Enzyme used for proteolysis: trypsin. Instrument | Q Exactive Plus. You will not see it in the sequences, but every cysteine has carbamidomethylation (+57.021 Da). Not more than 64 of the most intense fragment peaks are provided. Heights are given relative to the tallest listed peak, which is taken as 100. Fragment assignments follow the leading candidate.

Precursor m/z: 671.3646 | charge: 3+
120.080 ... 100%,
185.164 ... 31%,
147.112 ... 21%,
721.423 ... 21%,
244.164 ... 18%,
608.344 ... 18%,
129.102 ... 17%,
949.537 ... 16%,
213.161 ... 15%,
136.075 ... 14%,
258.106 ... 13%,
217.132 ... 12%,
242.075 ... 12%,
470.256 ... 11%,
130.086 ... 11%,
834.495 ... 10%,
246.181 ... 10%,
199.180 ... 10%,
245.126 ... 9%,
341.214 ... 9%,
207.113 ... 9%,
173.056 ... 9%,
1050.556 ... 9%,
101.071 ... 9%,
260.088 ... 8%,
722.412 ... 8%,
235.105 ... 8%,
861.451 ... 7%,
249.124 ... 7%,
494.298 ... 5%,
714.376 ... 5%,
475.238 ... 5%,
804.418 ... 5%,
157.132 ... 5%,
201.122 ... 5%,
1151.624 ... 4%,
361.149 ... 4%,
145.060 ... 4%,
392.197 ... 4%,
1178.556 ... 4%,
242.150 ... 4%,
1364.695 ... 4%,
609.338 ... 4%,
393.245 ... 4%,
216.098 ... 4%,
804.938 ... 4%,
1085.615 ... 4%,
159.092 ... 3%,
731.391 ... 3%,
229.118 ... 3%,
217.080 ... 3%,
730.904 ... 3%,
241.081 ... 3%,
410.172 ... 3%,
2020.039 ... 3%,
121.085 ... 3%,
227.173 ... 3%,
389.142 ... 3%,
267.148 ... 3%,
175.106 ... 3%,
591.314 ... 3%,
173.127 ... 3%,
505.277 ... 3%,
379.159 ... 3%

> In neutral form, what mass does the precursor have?
Using (m/z − 1.00728) × 3, the mass is 2011.072 Da.

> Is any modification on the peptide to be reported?
No modification to report.

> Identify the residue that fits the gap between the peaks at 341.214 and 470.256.
The step is 129.042; glutamate (E) has residue mass 129.043 and matches it.

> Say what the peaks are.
{"147.112": "y1 +K", "246.181": "y2 +V", "393.245": "y3 +F", "494.298": "y4 +T", "608.344": "y5 +N", "721.423": "y6 +L", "834.495": "y7 +L", "949.537": "y8 +D", "1050.556": "y9 +T", "1151.624": "y10 +T", "213.161": "b2 +VL", "341.214": "b3 +Q", "470.256": "b4 +E", "714.376": "b6 +PF", "861.451": "b7 +F", "1178.556": "b10 +TTD", "129.102": "y1-H2O", "130.086": "y1-NH3", "591.314": "y5-NH3", "185.164": "a2", "199.180": "internal LL-CO", "201.122": "internal DL-CO", "216.098": "internal NT", "217.080": "internal TD", "217.132": "internal PF-CO", "227.173": "internal LL", "229.118": "internal DL", "242.150": "internal LQ", "245.126": "internal PF", "249.124": "internal FT", "258.106": "internal QE", "392.197": "internal PFF", "101.071": "imm. Q", "120.080": "imm. F", "121.085": "imm. F 13C"}

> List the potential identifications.
VLQEPFFTTDLLNTFVK
Estimated confidence: high, 99%

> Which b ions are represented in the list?
b2, b3, b4, b6, b7 and b10.

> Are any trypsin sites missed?
It has none.